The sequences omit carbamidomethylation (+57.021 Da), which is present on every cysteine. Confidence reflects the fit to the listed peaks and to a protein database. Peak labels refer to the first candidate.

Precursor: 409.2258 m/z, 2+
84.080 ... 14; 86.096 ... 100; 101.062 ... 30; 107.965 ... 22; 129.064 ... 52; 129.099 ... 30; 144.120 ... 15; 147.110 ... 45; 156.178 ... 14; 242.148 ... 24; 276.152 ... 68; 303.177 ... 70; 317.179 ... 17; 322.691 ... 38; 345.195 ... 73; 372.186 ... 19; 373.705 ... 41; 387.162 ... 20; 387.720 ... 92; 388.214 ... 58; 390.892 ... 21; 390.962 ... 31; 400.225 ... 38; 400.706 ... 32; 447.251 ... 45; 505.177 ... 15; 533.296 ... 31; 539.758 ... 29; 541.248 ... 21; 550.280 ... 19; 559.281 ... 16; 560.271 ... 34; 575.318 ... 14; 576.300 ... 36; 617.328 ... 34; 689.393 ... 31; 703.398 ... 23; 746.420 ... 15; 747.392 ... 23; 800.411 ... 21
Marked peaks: 276.15 [y2], 447.25 [y3], 576.30 [y4], 689.39 [y5], 345.20 [y5++], 373.71 [y6++], 129.06 [b2], 242.15 [b3], 559.28 [y4-NH3], 400.23 [precursor-H2O++], 400.71 [precursor-NH3++], 84.08 [imm(K-NH3)], 86.10 [imm(L/I)]
Ranking:
1. AGLEK(carb)EK - highly likely
PTMs: carbamylation on K5
Theoretical neutral mass: 816.4341 Da
Error: +3.6 ppm
Observed mass: 816.437 Da
Order taken from the database: E6-K7

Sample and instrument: Taxon: Morus alba. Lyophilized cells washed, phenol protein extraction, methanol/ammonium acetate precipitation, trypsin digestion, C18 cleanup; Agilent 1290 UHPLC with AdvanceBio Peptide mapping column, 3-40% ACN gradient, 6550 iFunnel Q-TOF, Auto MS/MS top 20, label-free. Experimental condition: material: suspension culture cells; extract: total protein, phenol extraction, tryptic digest. Protein cleavage by trypsin. The peptide ions were fragmented by CID; the mass spectrometer was 6550 iFunnel Q-TOF LC/MS.